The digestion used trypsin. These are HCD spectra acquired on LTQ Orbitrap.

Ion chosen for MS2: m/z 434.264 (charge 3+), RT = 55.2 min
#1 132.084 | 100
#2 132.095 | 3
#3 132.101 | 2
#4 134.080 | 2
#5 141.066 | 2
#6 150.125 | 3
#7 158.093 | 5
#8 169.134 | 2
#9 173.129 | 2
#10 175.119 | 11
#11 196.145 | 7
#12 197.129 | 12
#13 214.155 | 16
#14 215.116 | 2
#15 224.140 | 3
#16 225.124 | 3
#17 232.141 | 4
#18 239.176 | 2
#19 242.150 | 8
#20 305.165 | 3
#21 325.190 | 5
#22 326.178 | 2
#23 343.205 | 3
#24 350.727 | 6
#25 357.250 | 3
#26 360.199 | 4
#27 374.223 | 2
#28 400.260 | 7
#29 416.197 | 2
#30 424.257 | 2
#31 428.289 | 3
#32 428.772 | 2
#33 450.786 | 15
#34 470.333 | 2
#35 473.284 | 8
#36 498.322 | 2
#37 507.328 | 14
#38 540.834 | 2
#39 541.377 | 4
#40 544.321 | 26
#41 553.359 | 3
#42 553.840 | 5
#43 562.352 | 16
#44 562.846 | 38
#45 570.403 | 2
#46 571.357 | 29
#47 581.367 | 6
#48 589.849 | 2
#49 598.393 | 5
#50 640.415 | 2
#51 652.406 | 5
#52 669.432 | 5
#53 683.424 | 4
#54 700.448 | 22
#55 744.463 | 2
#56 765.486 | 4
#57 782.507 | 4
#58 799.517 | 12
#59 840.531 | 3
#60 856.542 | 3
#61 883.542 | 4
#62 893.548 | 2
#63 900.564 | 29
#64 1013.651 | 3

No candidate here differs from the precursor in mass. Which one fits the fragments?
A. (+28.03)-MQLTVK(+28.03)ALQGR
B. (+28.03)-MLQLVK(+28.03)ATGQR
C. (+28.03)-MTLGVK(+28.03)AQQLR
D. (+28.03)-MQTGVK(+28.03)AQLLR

A
The matched b and y ions number 14 for A, 6 for B, 3 for C and 5 for D.

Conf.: 90%
Peak annotations: {"132.084": "a1", "562.846": "y10-NH3^2+", "571.357": "y10^2+", "900.564": "y8", "544.321": "y5", "700.448": "y6", "562.352": "y10-H2O^2+", "214.155": "internal-QL-CO", "450.786": "y8^2+", "507.328": "y9^2+", "799.517": "y7", "175.119": "y1", "473.284": "y4", "242.150": "internal-QL", "400.260": "y7^2+", "350.727": "y6^2+", "158.093": "y1-NH3", "883.542": "y8-NH3", "360.199": "y3", "683.424": "y6-NH3", "232.141": "y2", "1013.651": "y9", "357.250": "internal-TVK(+28.03)", "428.289": "internal-TVK(+28.03)A", "498.322": "y9-H2O^2+", "215.116": "y2-NH3", "470.333": "internal-LTVK(+28.03)"}